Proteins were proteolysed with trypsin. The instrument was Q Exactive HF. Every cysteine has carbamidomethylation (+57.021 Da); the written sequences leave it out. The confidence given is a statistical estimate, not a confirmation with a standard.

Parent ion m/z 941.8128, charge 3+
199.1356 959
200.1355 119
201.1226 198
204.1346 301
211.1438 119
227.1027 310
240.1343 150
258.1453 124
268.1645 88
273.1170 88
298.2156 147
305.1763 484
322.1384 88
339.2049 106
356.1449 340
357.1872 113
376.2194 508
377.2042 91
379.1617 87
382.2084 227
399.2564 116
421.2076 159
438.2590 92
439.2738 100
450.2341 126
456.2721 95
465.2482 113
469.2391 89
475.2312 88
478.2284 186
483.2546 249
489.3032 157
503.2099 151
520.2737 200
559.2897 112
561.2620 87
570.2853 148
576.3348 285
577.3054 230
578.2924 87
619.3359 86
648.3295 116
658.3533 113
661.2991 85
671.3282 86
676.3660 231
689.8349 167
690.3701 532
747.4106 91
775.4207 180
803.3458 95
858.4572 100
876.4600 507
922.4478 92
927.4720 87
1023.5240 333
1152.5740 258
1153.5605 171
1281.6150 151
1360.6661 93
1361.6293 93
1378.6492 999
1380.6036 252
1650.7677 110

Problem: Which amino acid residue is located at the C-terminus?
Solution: K = lysine.

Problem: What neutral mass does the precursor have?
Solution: 2822.417 Da. Working: subtract the proton mass 1.00728 from the m/z, then multiply by 3.

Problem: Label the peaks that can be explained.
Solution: 204.1346 y2, 305.1763 y3, 376.2194 y4, 489.3032 y5, 576.3348 y6, 690.3701 y7, 876.4600 y8, 1023.5240 y9, 1152.5740 y10, 1281.6150 y11, 1378.6492 y12, 689.8349 y12 2+, 1650.7677 y15, 298.2156 b3, 399.2564 b4, 619.3359 b6, 676.3660 b7, 775.4207 b8, 1360.6661 y12-H2O, 1361.6293 y12-NH3, 922.4478 y17-NH3 2+, 658.3533 b7-H2O, 858.4572 b9-H2O, 201.1226 int. VT, 211.1438 int. PI, 227.1027 int. PE, 240.1343 int. VTG-H2O, 258.1453 int. VTG, 268.1645 int. PIG, 273.1170 int. GNT, 322.1384 int. TGY, 356.1449 int. PEE, 379.1617 int. TGYG, 382.2084 int. PIGN, 421.2076 int. VTGY, 483.2546 int. PIGNT, 503.2099 int. PEEF

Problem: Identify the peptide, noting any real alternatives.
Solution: VVVTGYGVTSPIGNTPEEFWNSLATGK [confident, 99%]

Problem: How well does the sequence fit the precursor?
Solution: That is an error of +1.4 ppm, since the calculated m/z is 941.8115.

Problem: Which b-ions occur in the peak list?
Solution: b3, b4, b6, b7 and b8.

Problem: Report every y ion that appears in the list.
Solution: y2, y3, y4, y5, y6, y7, y8, y9, y10, y11, y12 and y15.

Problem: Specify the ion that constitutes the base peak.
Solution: The identity of the m/z 1378.6492 peak is y12: the last 12 residues (PEEFWNSLATGK), charge 1+.